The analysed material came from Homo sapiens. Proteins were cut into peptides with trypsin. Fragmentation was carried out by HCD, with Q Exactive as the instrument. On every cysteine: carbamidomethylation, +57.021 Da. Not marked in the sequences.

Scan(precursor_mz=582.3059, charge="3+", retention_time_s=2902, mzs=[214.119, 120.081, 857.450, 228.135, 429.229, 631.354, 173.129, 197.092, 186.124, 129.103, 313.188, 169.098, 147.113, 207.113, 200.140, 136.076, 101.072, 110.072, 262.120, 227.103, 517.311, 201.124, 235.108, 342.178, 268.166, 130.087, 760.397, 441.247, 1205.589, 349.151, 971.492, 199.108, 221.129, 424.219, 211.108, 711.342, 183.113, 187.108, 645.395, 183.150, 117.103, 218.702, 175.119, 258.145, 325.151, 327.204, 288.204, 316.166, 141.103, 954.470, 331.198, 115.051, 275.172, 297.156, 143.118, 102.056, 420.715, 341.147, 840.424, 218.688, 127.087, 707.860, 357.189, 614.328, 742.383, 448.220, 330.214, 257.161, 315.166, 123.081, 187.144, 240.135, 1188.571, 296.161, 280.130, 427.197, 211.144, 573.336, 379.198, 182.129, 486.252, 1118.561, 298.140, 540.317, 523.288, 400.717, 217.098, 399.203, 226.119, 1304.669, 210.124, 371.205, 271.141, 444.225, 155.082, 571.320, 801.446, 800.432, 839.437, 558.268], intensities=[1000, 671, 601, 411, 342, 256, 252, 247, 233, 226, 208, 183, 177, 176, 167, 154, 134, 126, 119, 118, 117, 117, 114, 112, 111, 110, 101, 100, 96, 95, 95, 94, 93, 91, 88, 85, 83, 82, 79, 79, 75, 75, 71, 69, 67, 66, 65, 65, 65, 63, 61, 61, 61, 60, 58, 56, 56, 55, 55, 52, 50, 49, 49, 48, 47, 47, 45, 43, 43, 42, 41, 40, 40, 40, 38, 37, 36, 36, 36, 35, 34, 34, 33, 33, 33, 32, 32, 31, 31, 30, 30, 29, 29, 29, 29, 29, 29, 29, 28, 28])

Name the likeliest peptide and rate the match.
- VNVQVSFNPENK(+114.04)QK, 99%

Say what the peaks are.
147.113 y(1); 275.172 y(2); 517.311 y(3); 631.354 y(4); 760.397 y(5); 857.450 y(6); 429.229 y(6)^2; 971.492 y(7); 486.252 y(7)^2; 1118.561 y(8); 1205.589 y(9); 1304.669 y(10); 214.119 b(2); 313.188 b(3); 441.247 b(4); 540.317 b(5); 129.103 y(1)-H2O; 130.087 y(1)-NH3; 257.161 y(2)-H2O; 258.145 y(2)-NH3; 614.328 y(4)-NH3; 742.383 y(5)-H2O; 839.437 y(6)-H2O; 840.424 y(6)-NH3; 420.715 y(6)-NH3^2; 954.470 y(7)-NH3; 1188.571 y(9)-NH3; 707.860 y(11)-H2O^2; 197.092 b(2)-NH3; 296.161 b(3)-NH3; 424.219 b(4)-NH3; 523.288 b(5)-NH3; 186.124 a(2); 169.098 int VS-H2O; 187.108 int VS; 199.108 int PE-CO; 200.140 int VQ-CO; 207.113 int SF-CO; 217.098 int SF-H2O; 227.103 int PE; 228.135 int VQ; 235.108 int SF; 262.120 int FN; 297.156 int QVS-H2O; 315.166 int QVS; 327.204 int VQV; 341.147 int NPE; 342.178 int NVQ; 349.151 int SFN; 357.189 int NK(+114.04); 371.205 int K(+114.04)Q; 448.220 int VSFN; 711.342 int PENK(+114.04)Q; 101.072 imm. Q; 102.056 imm. E; 120.081 imm. F

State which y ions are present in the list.
y1, y2, y3, y4, y5, y6, y7, y8, y9 and y10.

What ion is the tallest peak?
For m/z 214.119, the assignment is b(2): the first 2 residues (VN), charge 1+.